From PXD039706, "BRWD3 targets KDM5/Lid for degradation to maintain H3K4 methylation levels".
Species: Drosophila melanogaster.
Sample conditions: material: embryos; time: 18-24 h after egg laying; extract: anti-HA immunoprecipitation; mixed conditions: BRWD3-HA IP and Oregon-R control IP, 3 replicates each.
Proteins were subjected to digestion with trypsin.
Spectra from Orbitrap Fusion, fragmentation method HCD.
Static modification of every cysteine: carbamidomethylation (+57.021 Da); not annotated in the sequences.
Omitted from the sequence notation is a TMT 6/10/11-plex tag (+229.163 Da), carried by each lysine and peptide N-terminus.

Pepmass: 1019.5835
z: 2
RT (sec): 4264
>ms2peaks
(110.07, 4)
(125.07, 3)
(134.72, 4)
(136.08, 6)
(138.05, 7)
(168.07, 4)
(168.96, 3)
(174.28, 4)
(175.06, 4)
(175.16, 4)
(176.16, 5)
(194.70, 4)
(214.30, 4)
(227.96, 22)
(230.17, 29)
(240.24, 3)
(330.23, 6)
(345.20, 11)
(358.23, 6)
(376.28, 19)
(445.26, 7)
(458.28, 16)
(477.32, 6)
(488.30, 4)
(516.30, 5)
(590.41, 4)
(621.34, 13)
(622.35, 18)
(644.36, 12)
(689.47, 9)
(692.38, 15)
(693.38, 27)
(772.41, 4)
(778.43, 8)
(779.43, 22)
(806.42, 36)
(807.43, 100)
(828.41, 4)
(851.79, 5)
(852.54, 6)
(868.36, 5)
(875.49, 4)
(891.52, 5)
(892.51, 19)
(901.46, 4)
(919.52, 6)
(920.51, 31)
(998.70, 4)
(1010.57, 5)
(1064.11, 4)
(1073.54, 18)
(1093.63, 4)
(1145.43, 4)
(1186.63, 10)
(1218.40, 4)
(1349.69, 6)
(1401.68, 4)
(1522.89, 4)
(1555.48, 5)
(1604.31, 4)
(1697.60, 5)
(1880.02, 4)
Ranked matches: {"QSAQQETAIYVLTK": "99%"}
Elemental formula: C85[13C]8H154N20[15N]2O28 | Calculated monoisotopic mass: 2037.1512 Da | Mass error: +0.6 ppm | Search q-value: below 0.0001 | Order not fixed by the main ion series: T7-A8
Explained peaks:
136.08	immonium Y
230.17	tag ion
330.23	a1+
358.23	b1+
376.28	y1+
445.26	b2+
477.32	y2+
488.30	a3+
516.30	b3+
590.41	y3+
644.36	b4+
689.47	y4+
772.41	b5+
852.54	y5+
901.46	b6+
1010.57	prec-H2O++
1073.54	b8+
1186.63	b9+
1349.69	b10+